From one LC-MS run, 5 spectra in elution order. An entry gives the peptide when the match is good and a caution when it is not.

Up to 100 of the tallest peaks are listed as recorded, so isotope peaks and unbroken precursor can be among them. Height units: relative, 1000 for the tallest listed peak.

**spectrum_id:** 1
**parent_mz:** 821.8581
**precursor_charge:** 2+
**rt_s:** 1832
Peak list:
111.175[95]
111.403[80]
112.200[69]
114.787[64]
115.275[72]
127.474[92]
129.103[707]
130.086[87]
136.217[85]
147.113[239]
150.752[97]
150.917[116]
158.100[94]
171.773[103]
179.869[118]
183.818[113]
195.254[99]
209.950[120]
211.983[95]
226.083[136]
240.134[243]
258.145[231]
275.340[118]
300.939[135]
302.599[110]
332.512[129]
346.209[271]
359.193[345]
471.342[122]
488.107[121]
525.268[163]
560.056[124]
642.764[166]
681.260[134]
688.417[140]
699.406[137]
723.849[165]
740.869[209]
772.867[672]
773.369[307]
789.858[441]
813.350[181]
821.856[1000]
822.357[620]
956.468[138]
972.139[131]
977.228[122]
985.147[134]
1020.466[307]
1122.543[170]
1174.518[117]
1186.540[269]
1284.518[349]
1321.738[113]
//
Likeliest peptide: KETPS(+79.97)PEM(+15.99)ETAAQK, probable
Mods: phosphorylation on S5 and oxidation on M8
Organism: Mus musculus
Ion assignments: y1-H2O (129.103), y1-NH3 (130.086), y1 (147.113), b2-H2O (240.134), b2 (258.145), y3 (346.209), b3 (359.193), b5-H3PO4 (525.268), y11 2+ (642.764), p-H3PO4 2+ (772.867), p-H3PO4 2+ M+1 (773.369), p-CH4SO 2+ (789.858), p-NH3 2+ (813.350), p 2+ (821.856), p 2+ M+1 (822.357), y9-CH4SO (956.468), y9 (1020.466), y11-H3PO4 (1186.540), y11 (1284.518)

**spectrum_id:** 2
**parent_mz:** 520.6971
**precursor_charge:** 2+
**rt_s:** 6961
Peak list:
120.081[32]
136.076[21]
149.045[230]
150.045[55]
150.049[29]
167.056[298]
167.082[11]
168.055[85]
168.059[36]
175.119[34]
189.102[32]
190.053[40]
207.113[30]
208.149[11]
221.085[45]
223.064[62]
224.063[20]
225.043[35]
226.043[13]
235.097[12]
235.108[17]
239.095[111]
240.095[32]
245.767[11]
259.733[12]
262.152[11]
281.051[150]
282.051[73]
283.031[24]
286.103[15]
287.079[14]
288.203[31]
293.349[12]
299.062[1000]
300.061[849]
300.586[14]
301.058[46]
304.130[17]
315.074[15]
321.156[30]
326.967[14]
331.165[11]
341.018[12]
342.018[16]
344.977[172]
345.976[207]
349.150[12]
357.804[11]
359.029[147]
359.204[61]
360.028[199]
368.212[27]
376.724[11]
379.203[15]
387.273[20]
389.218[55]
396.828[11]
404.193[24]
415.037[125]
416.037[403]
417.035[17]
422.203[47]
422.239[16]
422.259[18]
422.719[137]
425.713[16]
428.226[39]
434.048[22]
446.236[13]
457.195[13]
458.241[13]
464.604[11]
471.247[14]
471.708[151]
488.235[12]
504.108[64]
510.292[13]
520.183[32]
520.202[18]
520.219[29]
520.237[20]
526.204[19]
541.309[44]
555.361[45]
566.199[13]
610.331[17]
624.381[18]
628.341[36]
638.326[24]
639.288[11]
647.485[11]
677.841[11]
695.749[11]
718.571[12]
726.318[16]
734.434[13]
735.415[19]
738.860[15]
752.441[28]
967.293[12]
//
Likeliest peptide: S(+79.97)FSIS(+79.97)PSR, probable
Mods: phosphorylation on S1 and phosphorylation on S5
Organism: Mus musculus
Ion assignments: imm F (120.081), y1 (175.119), y2 (262.152), a2 (287.079), b3-H3PO4 (304.130), b2 (315.074), y3 (359.204), y4-H3PO4 (428.226), p-H3PO4 2+ (471.708), y4 (526.204), y5-H3PO4 (541.309), y6-H3PO4 (628.341), y5 (639.288), y6 (726.318)

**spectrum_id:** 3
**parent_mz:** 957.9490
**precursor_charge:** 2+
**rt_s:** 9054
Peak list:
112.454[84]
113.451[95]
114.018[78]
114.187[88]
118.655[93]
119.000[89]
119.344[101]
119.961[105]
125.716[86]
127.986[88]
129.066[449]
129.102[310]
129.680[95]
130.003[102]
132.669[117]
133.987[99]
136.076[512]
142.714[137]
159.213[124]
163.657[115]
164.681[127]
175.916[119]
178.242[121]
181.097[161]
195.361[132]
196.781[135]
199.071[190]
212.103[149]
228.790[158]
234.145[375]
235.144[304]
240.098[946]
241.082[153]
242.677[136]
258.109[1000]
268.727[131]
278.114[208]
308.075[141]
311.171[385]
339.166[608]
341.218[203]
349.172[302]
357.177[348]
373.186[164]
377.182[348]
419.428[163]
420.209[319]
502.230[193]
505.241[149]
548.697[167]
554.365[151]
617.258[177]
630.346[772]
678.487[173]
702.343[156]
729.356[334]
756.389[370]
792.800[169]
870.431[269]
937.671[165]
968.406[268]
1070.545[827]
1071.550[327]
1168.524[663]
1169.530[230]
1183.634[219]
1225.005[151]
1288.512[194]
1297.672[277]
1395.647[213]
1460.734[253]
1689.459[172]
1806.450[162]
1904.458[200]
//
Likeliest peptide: EQVYNISINGS(+79.97)PLADSK, confident
Mods: phosphorylation on S11
Organism: Mus musculus
Ion assignments: y1-H2O (129.102), imm Y (136.076), y2 (234.145), b2-H2O (240.098), b2-NH3 (241.082), b2 (258.109), YN internal (278.114), b3-H2O (339.166), y3 (349.172), b3 (357.177), VYN internal (377.182), y4 (420.209), b4-H2O (502.230), QVYN internal (505.241), b5-NH3 (617.258), y6 (630.346), b6-H2O (729.356), y8-H3PO4 (756.389), y9-H3PO4 (870.431), y9 (968.406), y11-H3PO4 (1070.545), y11-H3PO4 M+1 (1071.550), y11 (1168.524), y11 M+1 (1169.530), y12-H3PO4 (1183.634), y13-H3PO4 (1297.672), y13 (1395.647), y14-H3PO4 (1460.734)

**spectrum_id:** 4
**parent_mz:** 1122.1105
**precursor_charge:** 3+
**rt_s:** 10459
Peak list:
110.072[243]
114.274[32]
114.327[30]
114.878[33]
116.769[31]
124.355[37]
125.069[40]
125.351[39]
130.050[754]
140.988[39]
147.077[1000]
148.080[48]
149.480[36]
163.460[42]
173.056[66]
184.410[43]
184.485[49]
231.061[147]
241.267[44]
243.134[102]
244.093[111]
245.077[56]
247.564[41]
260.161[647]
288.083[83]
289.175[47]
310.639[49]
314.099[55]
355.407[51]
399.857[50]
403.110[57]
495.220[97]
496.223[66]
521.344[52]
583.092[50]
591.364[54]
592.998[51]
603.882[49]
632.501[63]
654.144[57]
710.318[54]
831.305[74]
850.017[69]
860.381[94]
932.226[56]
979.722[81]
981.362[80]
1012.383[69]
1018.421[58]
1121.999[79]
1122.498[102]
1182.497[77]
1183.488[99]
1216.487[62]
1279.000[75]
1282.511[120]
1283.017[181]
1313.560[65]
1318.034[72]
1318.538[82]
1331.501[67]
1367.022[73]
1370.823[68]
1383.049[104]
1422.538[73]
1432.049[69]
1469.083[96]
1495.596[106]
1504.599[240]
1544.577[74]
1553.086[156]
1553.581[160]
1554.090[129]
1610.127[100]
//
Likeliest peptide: DDGDEEGLLTHSEEELEHSQDT(+79.97)DAEDGALQ, likely; or DDGDEEGLLTHSEEELEHS(+79.97)QDTDAEDGALQ, unlikely
The site of the modification is ambiguous.
Organism: Mus musculus
Ion assignments, assuming the first: imm H (110.072), y1-NH3 (130.050), y1 (147.077), y1 M+1 (148.080), DG internal (173.056), b2 (231.061), y2-NH3 (243.134), QD internal (244.093), DE internal (245.077), y2 (260.161), b3 (288.083), b4 (403.110), b8 (831.305), y9-H2O (981.362), b18 2+ (1018.421), b11 (1182.497), b21 2+ (1183.488), b23-H3PO4 2+ (1282.511), b23-H3PO4 2+ M+1 (1283.017), b24-H3PO4 2+ (1318.034), b24-H3PO4 2+ M+1 (1318.538), b23 2+ (1331.501), b24 2+ (1367.022), b25-H2O 2+ (1422.538), b28-NH3 2+ (1544.577), b28 2+ (1553.086), b28 2+ M+1 (1553.581), b28 2+ M+2 (1554.090)

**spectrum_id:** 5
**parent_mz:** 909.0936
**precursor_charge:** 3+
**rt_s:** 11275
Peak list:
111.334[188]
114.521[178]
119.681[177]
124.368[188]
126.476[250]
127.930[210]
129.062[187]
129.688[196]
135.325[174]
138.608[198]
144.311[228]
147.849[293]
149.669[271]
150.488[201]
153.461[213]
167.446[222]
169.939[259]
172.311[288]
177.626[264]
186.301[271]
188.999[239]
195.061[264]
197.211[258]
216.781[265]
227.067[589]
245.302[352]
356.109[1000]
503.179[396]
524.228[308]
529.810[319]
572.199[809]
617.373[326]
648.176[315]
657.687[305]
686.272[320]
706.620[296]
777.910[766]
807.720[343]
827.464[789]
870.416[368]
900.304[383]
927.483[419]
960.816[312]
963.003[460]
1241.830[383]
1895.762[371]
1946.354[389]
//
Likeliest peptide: (+42.01)-S(+79.97)DEFSLADALPEQSSAKPPAVTNTK, probable
Mods: acetylation on the N-terminus and phosphorylation on S1
Organism: Mus musculus
Ion assignments: b2-H3PO4 (227.067), b3-H3PO4 (356.109), b4-H3PO4 (503.179), y15 2+ (777.910), y8 (827.464), y18 2+ (927.483), y19 2+ (963.003)

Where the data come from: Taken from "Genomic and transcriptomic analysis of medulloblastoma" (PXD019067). The sample was obtained from Mus musculus. The study asks how loss of the nuclear-envelope phosphatase CTDNEP1 drives MYC-amplified medulloblastoma. Label-free phosphoproteomics compared primary cerebellar neural progenitor cells from Ctdnep1 conditional knockout mice with control mice to find candidate CTDNEP1 substrates. Sample conditions: material: cerebellar neural progenitor cells (primary culture); extract: phosphopeptides. Proteins were subjected to digestion with trypsin. What were the spectra measured on? LTQ Orbitrap Elite.